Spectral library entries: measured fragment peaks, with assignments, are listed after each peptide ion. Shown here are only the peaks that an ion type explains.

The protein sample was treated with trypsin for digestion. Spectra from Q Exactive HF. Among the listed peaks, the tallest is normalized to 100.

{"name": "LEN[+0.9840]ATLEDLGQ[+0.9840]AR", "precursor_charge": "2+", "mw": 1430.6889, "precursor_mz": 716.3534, "peakList": {"175.118": [56, "y1"], "215.138": [100, "a2"], "243.133": [49, "b2"], "246.155": [20, "y2"], "358.159": [39, "b3"], "545.301": [28, "y5"], "660.330": [19, "y6"], "789.372": [58, "y7"], "902.455": [86, "y8"], "1003.503": [87, "y9"], "1074.539": [21, "y10"], "1189.566": [76, "y11"]}}
Conf.: 99%

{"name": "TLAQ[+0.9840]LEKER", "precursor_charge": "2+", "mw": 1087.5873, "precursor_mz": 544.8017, "peakList": {"175.118": [18, "y1"], "187.144": [100, "a2"], "215.138": [40, "b2"], "286.174": [4, "b3"], "304.160": [2, "y2"], "432.254": [12, "y3"], "437.734": [25, "y7++"], "494.276": [11, "y8++"], "561.296": [13, "y4"], "674.381": [23, "y5"], "803.422": [25, "y6"], "874.460": [87, "y7"]}}
Conf.: 99%

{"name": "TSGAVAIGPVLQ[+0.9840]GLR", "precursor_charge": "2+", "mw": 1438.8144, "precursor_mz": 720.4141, "peakList": {"143.118": [3, "AV-CO internal"], "157.133": [12, "AI-CO internal"], "171.112": [11, "AV internal"], "175.118": [38, "y1"], "185.128": [15, "AI internal"], "185.164": [9, "VL-CO internal"], "197.128": [4, "PV internal"], "213.159": [8, "VL internal"], "215.138": [9, "LQ[+0.9840]-CO internal"], "228.097": [3, "b3-H2O"], "228.133": [4, "GAV internal"], "243.134": [3, "LQ[+0.9840] internal"], "246.107": [8, "b3"], "299.171": [7, "GAVA internal"], "300.154": [3, "LQ[+0.9840]G internal"], "317.144": [22, "b4"], "398.201": [4, "b5-H2O"], "416.213": [7, "b5"], "469.241": [13, "b6-H2O"], "487.250": [7, "b6"], "783.471": [31, "y7"], "840.492": [100, "y8"], "953.575": [40, "y9"], "1024.612": [60, "y10"], "1123.681": [10, "y11"]}}
Conf.: 90%

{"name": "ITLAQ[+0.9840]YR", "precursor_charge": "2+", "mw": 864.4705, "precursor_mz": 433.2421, "peakList": {"158.091": [4, "y1-NH3"], "175.118": [55, "y1"], "187.143": [67, "a2"], "197.128": [17, "b2-H2O"], "215.138": [42, "b2"], "338.181": [45, "y2"], "467.221": [4, "y3"], "538.258": [48, "y4"], "651.341": [100, "y5"], "752.391": [76, "y6"]}}
Conf.: 98%